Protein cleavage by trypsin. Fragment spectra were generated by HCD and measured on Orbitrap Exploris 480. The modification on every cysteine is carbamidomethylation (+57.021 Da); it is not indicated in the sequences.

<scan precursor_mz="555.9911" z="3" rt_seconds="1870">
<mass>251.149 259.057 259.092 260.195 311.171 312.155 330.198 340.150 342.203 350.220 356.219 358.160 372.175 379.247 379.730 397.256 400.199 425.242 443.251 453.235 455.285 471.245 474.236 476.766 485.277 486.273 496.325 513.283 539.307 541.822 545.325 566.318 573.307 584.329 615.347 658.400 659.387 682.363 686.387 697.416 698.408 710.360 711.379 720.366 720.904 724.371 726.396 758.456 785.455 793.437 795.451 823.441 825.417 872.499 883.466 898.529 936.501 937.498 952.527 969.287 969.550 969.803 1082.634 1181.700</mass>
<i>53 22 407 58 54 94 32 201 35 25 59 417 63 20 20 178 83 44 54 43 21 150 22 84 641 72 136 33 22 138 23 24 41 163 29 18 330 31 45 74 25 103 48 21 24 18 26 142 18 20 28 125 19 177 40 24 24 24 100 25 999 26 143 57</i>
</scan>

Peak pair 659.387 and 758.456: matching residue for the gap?
gap=99.069; residue=valine (V); residue mass=99.068

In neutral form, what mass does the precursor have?
The expression (m/z − 1.00728) × 3 evaluates to 1664.951 Da.

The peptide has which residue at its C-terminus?
K (lysine).

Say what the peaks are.
260.195 = y2 +LK; 397.256 = y3 +H; 496.325 = y4 +V; 659.387 = y5 +Y; 330.198 = y5²⁺; 758.456 = y6 +V; 379.730 = y6²⁺; 872.499 = y7 +N; 969.550 = y8 +P; 485.277 = y8²⁺; 1082.634 = y9 +L; 541.822 = y9²⁺; 1181.700 = y10 +V; 356.219 = b3 +LIE; 584.329 = b5 +EV; 697.416 = b6 +L; 379.247 = y3-H2O; 952.527 = y8-NH3; 476.766 = y8-NH3²⁺; 566.318 = b5-H2O; 251.149 = int(HL); 259.092 = int(EE); 311.171 = int(PNV); 340.150 = int(EEV-H2O); 342.203 = int(EVL); 350.220 = int(VHL); 358.160 = int(EEV); 372.175 = int(IEE); 400.199 = int(YVH); 471.245 = int(IEEV); 474.236 = int(PNVY); 513.283 = int(YVHL); 573.307 = int(PNVYV); 710.360 = int(PNVYVH)

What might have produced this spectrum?
1. LIEEVLPNVYVHLK (99%)